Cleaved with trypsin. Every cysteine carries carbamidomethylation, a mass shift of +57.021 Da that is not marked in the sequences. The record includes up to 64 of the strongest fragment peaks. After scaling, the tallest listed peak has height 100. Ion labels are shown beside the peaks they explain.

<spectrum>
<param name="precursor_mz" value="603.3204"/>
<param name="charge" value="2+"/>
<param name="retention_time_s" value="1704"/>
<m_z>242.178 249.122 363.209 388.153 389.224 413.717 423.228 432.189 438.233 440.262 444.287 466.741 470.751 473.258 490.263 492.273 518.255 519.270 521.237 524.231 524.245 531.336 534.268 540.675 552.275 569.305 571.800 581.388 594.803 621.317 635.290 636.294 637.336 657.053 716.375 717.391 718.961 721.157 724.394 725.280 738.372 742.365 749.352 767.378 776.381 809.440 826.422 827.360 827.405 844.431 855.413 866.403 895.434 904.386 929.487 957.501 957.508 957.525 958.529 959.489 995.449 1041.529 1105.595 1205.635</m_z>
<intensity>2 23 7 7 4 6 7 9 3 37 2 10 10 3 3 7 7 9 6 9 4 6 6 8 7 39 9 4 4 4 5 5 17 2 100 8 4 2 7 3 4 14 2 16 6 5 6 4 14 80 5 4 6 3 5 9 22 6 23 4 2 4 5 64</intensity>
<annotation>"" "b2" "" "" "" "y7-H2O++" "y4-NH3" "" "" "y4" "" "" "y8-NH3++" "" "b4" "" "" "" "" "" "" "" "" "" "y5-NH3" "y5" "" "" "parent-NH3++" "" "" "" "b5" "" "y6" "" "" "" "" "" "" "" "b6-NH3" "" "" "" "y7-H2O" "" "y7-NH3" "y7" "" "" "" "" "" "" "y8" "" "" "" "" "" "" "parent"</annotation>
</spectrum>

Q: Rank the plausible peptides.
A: TFIQFEPAPR
Confidence in the match: near certain

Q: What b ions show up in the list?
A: b2, b4 and b5.

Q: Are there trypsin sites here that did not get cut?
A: Count: 0.